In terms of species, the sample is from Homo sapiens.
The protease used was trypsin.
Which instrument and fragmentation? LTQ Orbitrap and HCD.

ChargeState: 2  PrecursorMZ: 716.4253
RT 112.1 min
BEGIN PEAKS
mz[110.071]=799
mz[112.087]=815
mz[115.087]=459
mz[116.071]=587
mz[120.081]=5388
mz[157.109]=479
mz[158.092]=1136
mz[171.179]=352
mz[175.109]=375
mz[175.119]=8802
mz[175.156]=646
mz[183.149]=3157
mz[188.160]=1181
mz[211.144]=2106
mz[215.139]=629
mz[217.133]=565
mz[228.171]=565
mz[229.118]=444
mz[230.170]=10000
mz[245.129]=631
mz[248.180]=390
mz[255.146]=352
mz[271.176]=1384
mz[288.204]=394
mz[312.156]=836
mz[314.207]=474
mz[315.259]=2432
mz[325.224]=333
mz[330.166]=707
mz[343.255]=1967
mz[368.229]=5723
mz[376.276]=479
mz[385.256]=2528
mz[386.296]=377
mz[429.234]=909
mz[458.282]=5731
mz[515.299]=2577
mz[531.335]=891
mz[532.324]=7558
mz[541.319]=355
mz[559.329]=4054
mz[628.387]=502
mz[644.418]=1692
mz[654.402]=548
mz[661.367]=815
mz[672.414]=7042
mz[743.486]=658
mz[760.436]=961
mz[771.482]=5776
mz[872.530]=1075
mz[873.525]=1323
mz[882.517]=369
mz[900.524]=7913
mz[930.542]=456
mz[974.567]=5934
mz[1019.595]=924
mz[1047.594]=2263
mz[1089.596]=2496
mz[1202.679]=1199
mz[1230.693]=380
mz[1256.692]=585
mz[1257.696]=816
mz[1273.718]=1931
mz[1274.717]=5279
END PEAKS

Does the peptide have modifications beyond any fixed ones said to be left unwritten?
The answer is yes: a TMT 6/10/11-plex tag on the N-terminus.

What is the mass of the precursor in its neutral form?
The value is 1430.836 Da, the product of (m/z − 1.00728) and 2.

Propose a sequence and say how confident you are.
1. [+229.1629]-LDTLVEFPIR 99%

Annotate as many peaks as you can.
immonium R-NH3 = 112.09; immonium F = 120.08; y1-H2O = 157.11; y1-NH3 = 158.09; y1 = 175.12; internal PI-CO = 183.15; internal PI = 211.14; internal TL = 215.14; internal FP-CO = 217.13; internal VE = 229.12; cleaved tag = 230.17; internal FP = 245.13; y2-NH3 = 271.18; y2 = 288.20; internal DTL-H2O = 312.16; internal TLV = 314.21; a1 = 315.26; internal DTL = 330.17; b1 = 343.26; y3-NH3 = 368.23; y3 = 385.26; internal DTLV = 429.23; b2 = 458.28; y4-NH3 = 515.30; a3 = 531.34; y4 = 532.32; b3-H2O = 541.32; b3 = 559.33; a4 = 644.42; b4-H2O = 654.40; y5 = 661.37; b4 = 672.41; a5 = 743.49; y6 = 760.44; b5 = 771.48; a6 = 872.53; y7 = 873.53; b6-H2O = 882.52; b6 = 900.52; y8 = 974.57; a7 = 1019.60; b7 = 1047.59; y9 = 1089.60

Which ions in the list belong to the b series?
b1, b2, b3, b4, b5, b6 and b7.

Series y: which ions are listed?
y1, y2, y3, y4, y5, y6, y7, y8 and y9.

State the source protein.
Ubiquitin carboxyl-terminal hydrolase 11 (USP11, P51784), residues 841 to 850.